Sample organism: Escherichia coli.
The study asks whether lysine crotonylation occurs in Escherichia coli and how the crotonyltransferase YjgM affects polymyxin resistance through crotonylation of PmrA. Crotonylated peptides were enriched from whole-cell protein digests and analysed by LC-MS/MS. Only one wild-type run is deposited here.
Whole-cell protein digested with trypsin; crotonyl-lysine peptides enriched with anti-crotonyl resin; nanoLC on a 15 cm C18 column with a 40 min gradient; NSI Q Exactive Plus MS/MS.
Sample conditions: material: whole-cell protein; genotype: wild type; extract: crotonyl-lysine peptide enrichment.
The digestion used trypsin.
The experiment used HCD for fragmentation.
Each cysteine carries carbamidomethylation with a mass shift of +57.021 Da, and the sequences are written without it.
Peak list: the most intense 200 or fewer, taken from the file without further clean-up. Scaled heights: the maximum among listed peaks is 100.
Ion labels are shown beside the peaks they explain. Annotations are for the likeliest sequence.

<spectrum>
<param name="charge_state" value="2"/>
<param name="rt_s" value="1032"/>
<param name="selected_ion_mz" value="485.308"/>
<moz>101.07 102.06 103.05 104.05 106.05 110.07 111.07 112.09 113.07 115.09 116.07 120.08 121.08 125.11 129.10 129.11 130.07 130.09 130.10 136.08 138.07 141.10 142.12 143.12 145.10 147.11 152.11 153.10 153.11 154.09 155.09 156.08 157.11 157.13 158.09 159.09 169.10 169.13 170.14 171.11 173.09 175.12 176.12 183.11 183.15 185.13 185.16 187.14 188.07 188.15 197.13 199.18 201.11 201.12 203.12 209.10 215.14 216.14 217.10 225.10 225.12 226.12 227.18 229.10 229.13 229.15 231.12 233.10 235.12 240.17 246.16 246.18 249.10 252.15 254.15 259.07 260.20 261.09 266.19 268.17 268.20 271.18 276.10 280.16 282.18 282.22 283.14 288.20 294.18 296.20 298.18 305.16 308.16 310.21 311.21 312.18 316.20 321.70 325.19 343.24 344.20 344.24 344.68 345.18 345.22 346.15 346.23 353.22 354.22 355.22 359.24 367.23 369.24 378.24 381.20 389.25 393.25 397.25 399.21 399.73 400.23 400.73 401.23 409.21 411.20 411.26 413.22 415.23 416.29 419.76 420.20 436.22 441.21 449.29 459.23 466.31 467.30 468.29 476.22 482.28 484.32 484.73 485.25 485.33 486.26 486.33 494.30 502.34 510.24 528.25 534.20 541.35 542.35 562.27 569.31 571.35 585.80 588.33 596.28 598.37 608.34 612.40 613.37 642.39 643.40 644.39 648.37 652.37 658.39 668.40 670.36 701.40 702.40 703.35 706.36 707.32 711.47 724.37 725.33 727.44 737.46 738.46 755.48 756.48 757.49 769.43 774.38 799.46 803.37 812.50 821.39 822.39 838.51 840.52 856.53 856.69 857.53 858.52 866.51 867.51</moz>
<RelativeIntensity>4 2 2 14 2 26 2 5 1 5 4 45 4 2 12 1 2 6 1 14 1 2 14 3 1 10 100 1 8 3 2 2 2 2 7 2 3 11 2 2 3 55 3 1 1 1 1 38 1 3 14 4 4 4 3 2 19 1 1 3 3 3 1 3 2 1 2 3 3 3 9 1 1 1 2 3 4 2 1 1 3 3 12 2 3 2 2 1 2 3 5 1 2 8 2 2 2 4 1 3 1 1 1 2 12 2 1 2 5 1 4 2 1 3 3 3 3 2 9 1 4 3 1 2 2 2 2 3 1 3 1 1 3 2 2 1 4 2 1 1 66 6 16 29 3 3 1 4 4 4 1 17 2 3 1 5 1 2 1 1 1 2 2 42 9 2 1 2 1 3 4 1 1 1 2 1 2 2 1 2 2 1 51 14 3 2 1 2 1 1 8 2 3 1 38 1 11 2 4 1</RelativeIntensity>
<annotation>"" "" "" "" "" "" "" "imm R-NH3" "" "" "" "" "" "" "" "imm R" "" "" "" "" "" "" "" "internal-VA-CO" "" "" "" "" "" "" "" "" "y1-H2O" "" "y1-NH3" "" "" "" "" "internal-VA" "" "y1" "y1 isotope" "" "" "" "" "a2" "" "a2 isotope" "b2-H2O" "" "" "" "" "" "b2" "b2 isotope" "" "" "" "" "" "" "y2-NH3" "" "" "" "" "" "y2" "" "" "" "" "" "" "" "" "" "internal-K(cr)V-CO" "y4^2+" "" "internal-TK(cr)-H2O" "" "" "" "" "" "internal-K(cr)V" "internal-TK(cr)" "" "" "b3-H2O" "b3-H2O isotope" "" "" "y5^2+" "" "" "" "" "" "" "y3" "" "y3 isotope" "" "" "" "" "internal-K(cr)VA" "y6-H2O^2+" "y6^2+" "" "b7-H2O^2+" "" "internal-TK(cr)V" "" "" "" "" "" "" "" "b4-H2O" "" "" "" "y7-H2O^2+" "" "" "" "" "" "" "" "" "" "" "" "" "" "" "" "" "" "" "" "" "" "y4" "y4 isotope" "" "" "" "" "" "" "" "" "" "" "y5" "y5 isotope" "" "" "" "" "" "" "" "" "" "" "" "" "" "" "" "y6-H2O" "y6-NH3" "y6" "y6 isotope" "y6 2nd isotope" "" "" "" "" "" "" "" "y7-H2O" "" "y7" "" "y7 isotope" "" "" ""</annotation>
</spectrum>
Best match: ITLTK(cr)VAR
P(correct): 99%
Modified residues: crotonylation on K5 | Backbone bonds with an ion: 7 of 7 | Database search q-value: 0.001 | Protein: Antitoxin DinJ (dinJ, Q47150) | Taxon: Escherichia coli | Observed mass: 968.601 Da | Order taken from the database: none